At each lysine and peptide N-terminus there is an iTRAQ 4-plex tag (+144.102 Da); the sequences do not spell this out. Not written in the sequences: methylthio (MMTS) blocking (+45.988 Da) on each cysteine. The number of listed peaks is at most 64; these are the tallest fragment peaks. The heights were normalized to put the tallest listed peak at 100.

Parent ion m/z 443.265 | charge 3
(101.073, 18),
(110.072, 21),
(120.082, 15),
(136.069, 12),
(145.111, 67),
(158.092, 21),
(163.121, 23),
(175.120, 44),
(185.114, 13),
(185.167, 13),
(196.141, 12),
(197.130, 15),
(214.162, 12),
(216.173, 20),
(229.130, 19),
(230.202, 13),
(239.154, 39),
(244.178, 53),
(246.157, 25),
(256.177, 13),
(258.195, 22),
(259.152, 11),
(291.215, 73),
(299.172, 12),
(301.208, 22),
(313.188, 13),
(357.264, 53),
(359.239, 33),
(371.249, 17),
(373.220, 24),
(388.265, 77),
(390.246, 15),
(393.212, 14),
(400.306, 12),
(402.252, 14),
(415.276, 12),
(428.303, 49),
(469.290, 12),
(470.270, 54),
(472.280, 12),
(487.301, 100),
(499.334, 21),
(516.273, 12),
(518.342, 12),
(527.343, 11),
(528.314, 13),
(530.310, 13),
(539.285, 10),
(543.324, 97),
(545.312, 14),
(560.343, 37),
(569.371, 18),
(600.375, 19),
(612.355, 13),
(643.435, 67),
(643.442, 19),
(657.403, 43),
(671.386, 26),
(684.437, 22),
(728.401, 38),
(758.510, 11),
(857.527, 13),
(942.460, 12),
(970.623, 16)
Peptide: VLADQGIQIAR
ID confidence: 99%
Calculated mass: 1326.7741 Da
Backbone bonds with an ion: 10 of 10
Measured neutral mass: 1326.773 Da
Order not fixed by the main ion series: none
Fragment matches:
| m/z | ion |
|---|---|
| 158.092 | y1-NH3 |
| 175.120 | y1 |
| 229.130 | y2-NH3 |
| 244.178 | b1 |
| 246.157 | y2 |
| 299.172 | internal QGI |
| 313.188 | internal QIA |
| 357.264 | b2 |
| 359.239 | y3 |
| 400.306 | a3 |
| 428.303 | b3 |
| 469.290 | y4-H2O |
| 470.270 | y4-NH3 |
| 487.301 | y4 |
| 543.324 | b4 |
| 600.375 | y5 |
| 657.403 | y6 |
| 671.386 | b5 |
| 728.401 | b6 |

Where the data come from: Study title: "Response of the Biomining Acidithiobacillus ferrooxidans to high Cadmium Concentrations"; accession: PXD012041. Taxonomy: Acidithiobacillus ferrooxidans ATCC 53993. The sample: strain: ATCC 53993; material: cells; itraq mix: control (114), adapted to 100 mM CdSO4 (115), 60 min shock in 75 mM CdSO4 (116). Digestion of the proteins employed trypsin. Spectra were acquired on TripleTOF 5600.